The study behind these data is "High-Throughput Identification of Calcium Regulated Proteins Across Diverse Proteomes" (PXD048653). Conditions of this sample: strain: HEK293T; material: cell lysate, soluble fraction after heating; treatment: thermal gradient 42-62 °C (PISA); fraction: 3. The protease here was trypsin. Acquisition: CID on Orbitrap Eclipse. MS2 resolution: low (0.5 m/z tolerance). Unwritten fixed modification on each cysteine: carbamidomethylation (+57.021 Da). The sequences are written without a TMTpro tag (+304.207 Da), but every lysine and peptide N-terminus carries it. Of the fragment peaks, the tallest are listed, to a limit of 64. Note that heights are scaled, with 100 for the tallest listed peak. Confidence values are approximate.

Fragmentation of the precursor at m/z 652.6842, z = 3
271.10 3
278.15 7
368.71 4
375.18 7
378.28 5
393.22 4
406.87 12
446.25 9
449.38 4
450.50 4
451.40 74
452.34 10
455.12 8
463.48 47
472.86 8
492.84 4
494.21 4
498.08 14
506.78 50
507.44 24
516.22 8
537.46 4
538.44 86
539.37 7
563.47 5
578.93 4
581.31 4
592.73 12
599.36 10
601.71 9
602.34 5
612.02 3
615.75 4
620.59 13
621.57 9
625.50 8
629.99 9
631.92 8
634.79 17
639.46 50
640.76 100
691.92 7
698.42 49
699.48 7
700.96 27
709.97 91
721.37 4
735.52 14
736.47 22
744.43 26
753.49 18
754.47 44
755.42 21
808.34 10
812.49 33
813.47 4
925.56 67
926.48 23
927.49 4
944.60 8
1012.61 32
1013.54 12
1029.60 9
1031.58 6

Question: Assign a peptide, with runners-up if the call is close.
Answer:
- M[Oxidation]FVGGLSW[Trp->Kynurenin]DTSK (90%)

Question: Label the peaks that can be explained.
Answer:
709.97	b(10)++
538.44	y(2)
451.40	y(1)
925.56	b(6)
506.78	b(7)++
639.46	y(3)
698.42	b(3)
463.48	b(6)++
754.47	y(4)
812.49	b(5)
1012.61	b(7)
700.96	b(10)-H2O++
926.48	b(6) isotope
736.47	y(4)-H2O
406.87	b(5)++
1013.54	b(7) isotope
599.36	b(2)
601.71	y(8)++ or b(8)++
629.99	y(9)++
472.86	y(5)++
944.60	y(5)
516.22	y(6)++
539.37	y(2) isotope
699.48	b(3) isotope
1031.58	y(6)
581.31	b(2)-H2O
813.47	b(5) isotope

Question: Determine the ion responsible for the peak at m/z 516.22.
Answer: The signal at m/z 516.22 is annotated y(6)++: the last 6 residues (SWDTSK), charge 2+.

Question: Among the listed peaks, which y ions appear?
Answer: y1, y2, y3, y4, y5, y6 and y9.